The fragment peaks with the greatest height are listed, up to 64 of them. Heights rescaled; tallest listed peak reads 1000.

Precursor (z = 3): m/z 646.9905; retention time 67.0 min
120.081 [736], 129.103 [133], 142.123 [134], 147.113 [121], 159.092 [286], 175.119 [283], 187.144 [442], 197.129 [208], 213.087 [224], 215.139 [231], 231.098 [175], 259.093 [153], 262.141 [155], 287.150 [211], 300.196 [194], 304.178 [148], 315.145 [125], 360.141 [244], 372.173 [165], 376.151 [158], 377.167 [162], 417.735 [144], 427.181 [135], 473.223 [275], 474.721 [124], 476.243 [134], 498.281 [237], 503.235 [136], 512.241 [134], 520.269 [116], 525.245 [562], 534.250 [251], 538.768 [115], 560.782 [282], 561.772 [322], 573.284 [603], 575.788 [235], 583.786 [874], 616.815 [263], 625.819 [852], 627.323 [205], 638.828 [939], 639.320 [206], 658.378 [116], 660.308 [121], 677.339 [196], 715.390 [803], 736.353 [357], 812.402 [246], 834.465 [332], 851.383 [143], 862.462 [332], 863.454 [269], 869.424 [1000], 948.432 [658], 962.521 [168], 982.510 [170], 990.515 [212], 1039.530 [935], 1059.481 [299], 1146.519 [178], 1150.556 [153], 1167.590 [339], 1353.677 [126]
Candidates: {"ITEELWQGLGGQESVHR": "fairly confident", "FRPSIGGFQPDYPVDDK at M+1": "doubtful"}
The fragments do not clearly separate these candidates.
Modified residues: none | Elemental formula: C84H131N25O28 | Calculated mass: 1937.9595 Da | Matched intensity: 31% | Cleavages seen: 11 of 16 | Precursor neutral mass: 1937.950 Da
Ion assignments for the first candidate: [(175.119, "y1"), (498.281, "y4"), (627.323, "y5"), (812.402, "y7"), (869.424, "y8"), (982.510, "y9"), (1039.530, "y10"), (520.269, "y10++"), (1167.590, "y11"), (1353.677, "y12"), (677.339, "y12++"), (215.139, "b2"), (473.223, "b4"), (1150.556, "y11-NH3"), (575.788, "y11-NH3++"), (197.129, "b2-H2O"), (187.144, "a2"), (360.141, "internal-TEE"), (159.092, "imm W")]

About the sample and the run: Species sampled: Moorella thermoacetica ATCC 39073. Proteomics of the Moorella thermoacetica-CdS photosynthetic biohybrid system, aiming to clarify electron transport, CO2 fixation and energy production. The sample: strain: ATCC 39073. Protein cleavage by trypsin. The measurements used Orbitrap Fusion Lumos as the mass spectrometer and HCD for fragmentation.